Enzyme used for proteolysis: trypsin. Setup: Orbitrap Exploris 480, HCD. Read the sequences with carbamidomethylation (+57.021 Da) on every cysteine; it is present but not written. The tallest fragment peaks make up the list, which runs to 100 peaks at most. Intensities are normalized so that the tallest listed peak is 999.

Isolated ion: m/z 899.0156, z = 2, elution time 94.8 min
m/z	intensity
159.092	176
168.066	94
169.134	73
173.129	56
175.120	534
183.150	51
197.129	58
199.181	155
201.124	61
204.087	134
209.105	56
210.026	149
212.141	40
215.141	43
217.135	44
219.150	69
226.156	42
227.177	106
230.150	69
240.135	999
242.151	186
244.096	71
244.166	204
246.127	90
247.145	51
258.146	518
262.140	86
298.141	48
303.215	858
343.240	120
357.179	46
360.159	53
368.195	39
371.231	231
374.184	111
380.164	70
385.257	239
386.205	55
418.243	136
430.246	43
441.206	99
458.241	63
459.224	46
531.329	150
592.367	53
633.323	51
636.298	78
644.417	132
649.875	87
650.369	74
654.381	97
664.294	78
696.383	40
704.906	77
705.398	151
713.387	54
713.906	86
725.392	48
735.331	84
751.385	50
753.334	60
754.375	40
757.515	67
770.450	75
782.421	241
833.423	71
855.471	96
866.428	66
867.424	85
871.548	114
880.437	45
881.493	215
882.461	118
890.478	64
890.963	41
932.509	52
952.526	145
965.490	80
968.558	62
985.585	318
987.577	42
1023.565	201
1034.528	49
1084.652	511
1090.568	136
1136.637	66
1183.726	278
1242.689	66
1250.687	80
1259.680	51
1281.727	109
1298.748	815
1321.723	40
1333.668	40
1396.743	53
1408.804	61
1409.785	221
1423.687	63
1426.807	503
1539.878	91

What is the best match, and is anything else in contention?
GSIIQN[Deamidated]VVNNLIIDKR (confidence 99%)

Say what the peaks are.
[(240.135, "b3-H2O"), (303.215, "y2"), (1298.748, "y11"), (175.120, "y1"), (258.146, "b3"), (1084.652, "y9"), (1426.807, "y12"), (985.585, "y8"), (1183.726, "y10"), (371.231, "b4"), (1409.785, "y12-NH3"), (242.151, "internal-IQ"), (199.181, "internal-II-CO"), (705.398, "y12-NH3++"), (531.329, "y4"), (418.243, "y3"), (644.417, "y5"), (871.548, "y7"), (1281.727, "y11-NH3"), (227.177, "internal-II"), (1539.878, "y13"), (649.875, "y11++"), (713.906, "y12++"), (704.906, "y12-H2O++"), (770.450, "y13++"), (244.096, "internal-QN[Deamidated]"), (230.150, "a3"), (968.558, "y8-NH3"), (201.124, "internal-SI"), (1408.804, "y12-H2O"), (173.129, "internal-SI-CO"), (713.387, "b7"), (592.367, "y10++"), (357.179, "internal-IQN[Deamidated]")]

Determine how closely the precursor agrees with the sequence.
Since the calculated m/z is 899.0151, the error works out to +0.6 ppm.

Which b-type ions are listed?
b3, b4 and b7.